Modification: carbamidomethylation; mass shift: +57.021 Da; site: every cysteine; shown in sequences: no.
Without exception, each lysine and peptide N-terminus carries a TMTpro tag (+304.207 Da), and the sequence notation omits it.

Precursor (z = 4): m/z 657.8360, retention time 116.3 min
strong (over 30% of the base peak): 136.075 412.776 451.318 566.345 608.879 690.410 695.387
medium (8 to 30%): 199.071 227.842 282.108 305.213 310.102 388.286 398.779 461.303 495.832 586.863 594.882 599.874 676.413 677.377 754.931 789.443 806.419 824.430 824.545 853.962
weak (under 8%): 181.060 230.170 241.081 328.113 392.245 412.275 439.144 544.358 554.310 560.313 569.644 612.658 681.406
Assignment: SKPPPTYES(+79.97)EEEDK, 0.85 / SKPPPT(+79.97)YESEEEDK, 0.10
Positional isomers that this scan does not fully resolve.
Modified residues: phosphorylation on S9; Calculated mass: 2627.3189 Da; Matched intensity: 73%; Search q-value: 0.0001; Protein: Bromodomain-containing protein 4 (BRD4, O60885); Protein positions: 593-606; Precursor neutral mass: 2627.315 Da
Matched peaks under the best match: y1 at 451.32, y2 at 566.35, y3 at 695.39, y4 at 824.43, b1 at 392.25, b2 at 824.55, b2^2+ at 412.78, b3^2+ at 461.30, b6^2+ at 608.88, b7^2+ at 690.41, b8^2+ at 754.93, y3-H2O at 677.38, y4-H2O at 806.42, b6-H2O^2+ at 599.87, b7-H2O^2+ at 681.41, b9-H3PO4^2+ at 789.44, b10-H3PO4^2+ at 853.96, imm. Y at 136.08, tag ion at 305.21

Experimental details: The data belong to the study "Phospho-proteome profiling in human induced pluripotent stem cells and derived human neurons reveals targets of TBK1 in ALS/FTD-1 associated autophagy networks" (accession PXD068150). Origin (species): Homo sapiens. Recorded for this sample: method: TMTpro 18-plex, Orbitrap HCD MS2. The digestion used trypsin. The data were collected using HCD fragmentation.